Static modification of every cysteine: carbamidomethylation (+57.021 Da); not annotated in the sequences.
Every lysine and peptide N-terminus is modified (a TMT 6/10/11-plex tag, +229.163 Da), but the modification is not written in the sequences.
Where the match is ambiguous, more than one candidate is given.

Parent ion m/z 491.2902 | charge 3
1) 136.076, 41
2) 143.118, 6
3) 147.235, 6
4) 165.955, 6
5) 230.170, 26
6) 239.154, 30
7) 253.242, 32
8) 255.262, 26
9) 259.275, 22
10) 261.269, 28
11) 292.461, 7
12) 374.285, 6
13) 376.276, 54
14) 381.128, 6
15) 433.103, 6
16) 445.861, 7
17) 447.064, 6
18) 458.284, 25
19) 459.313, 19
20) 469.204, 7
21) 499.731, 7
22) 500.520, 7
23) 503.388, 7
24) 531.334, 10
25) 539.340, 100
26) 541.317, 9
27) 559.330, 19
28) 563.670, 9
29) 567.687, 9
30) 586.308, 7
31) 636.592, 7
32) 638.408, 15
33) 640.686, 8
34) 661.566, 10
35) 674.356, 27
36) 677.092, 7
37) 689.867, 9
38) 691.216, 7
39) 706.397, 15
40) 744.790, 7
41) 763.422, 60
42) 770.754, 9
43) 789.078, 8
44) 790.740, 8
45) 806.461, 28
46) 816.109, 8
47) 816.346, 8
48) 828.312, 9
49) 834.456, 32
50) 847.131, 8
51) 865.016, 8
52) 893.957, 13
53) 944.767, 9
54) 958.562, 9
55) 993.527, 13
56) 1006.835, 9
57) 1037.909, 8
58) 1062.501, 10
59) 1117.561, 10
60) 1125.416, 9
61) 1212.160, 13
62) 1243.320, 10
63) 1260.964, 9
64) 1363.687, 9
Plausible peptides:
* LDTFGAVYK (99%)
Formula: C64[13C]8H112N12[15N]2O18
Calculated monoisotopic mass: 1470.8488 Da
Precursor error: -0.0 ppm
Intensity explained: 44%
Bonds covered: 7 of 8
Protein match: 40S ribosomal protein S7 (MGAL_10B002301, A0A8B6BRR2)
Measured neutral mass: 1470.849 Da
Marked peaks:
- Y immonium, 136.08
- tag ion, 230.17
- y_1, 376.28
- b_2, 458.28
- a_3, 531.33
- y_2, 539.34
- b_3-18, 541.32
- b_3, 559.33
- y_3, 638.41
- b_4, 706.40
- b_5, 763.42
- a_6, 806.46
- b_6, 834.46

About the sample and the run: The sample was taken from Mytilus galloprovincialis. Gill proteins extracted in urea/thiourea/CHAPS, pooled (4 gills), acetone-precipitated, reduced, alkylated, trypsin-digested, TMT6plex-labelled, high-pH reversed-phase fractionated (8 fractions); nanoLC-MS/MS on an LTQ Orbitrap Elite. The sample: run type: fraction series; material: gills; mixed conditions: control, solvent control (acetone) and TDCPP 10 µg/L at 7 and 28 days; extract: high pH reversed-phase peptide fraction; fraction: fraction 6. Protease for the digest: trypsin. MS used: LTQ Orbitrap Elite.